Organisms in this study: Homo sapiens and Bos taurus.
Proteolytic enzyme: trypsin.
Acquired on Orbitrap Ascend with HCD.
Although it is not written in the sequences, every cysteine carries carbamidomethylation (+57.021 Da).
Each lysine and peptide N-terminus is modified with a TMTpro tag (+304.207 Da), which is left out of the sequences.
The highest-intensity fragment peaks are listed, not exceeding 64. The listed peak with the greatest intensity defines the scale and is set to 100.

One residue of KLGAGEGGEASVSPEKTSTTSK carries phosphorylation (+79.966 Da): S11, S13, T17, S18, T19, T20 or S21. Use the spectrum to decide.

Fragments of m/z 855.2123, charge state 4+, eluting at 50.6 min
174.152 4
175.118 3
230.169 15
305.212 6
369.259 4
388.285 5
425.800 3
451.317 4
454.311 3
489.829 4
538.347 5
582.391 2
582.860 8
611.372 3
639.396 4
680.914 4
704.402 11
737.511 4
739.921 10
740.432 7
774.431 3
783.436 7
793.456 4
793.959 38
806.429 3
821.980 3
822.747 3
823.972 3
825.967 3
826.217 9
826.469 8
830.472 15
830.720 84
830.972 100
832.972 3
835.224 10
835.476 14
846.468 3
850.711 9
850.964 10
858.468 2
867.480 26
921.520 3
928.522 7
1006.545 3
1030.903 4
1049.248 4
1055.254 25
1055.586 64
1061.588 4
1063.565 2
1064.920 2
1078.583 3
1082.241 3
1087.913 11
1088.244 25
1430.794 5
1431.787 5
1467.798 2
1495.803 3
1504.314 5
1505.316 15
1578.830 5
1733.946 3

Fits S13, not S11: b11++ at 783.436 and b12++ at 832.972. Fits S13, not T17: y7++ at 680.914, y9++ at 793.959 and y6 at 928.522. ion(s): y7++ at 680.914, y9++ at 793.959 and y6 at 928.522 | fits: S13 | does not fit: S18. S13 is the site: KLGAGEGGEASVS[Phospho]PEKTSTTSK.

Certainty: strong
Fragment ions: 305.212 is tag ion, 369.259 is b1++, 425.800 is b2++, 451.317 is y1, 454.311 is b3++, 489.829 is b4++, 538.347 is y2, 582.860 is b6++, 611.372 is b7++, 639.396 is y3, 680.914 is y7++, 704.402 is b9++, 737.511 is b1, 739.921 is b10++, 774.431 is b11-H2O++, 783.436 is b11++, 793.959 is y9++, 823.972 is b12-H2O++, 830.720 is parent-H3PO4++++, 830.972 is parent-H3PO4++++ iso1, 832.972 is b12++, 850.711 is parent-H2O++++, 850.964 is parent-NH3++++, 867.480 is b13-H3PO4++, 921.520 is y12-H3PO4++, 928.522 is y6, 1078.583 is y16-H3PO4++, 1733.946 is b13-H3PO4